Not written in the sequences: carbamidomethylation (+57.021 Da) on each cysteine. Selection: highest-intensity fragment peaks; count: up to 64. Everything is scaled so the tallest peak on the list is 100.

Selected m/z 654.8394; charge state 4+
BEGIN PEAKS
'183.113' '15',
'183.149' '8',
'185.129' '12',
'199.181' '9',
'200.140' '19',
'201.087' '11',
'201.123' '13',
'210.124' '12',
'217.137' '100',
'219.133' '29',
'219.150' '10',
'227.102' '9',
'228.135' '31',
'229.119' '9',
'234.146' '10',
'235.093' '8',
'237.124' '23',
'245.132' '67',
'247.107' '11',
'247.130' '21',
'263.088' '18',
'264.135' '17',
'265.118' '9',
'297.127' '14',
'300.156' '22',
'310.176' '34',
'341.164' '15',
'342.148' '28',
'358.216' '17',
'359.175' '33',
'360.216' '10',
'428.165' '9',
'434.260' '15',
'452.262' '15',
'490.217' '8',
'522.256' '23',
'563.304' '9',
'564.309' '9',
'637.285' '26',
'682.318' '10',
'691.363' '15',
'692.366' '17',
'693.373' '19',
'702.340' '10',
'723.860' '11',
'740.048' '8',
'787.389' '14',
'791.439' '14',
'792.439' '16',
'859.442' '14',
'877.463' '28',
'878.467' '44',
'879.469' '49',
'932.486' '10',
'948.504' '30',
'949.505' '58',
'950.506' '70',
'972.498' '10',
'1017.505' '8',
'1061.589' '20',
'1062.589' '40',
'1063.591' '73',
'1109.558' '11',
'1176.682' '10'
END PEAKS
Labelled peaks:
300.156: b3
310.176: y2
522.256: y4
702.340: y19^3+
740.048: y20^3+
859.442: y7
879.469: b17^2+
948.504: b10
972.498: y8
1017.505: y18^2+
1109.558: y9
Best match: VAEVLANGGHDVTMIHLSHLPDYK (0.90)
Modifications: none
Error: +4.5 ppm
Share of listed intensity explained: 16%
Bonds covered: 10 of 23
Precursor neutral mass: 2615.328 Da
Residues whose order the peaks leave open: V1-E3, N7-H10, D11-I15, S18-L20, P21-D22, Y23-K24

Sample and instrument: The peptides result from digestion with trypsin. Fragmentation mode: HCD.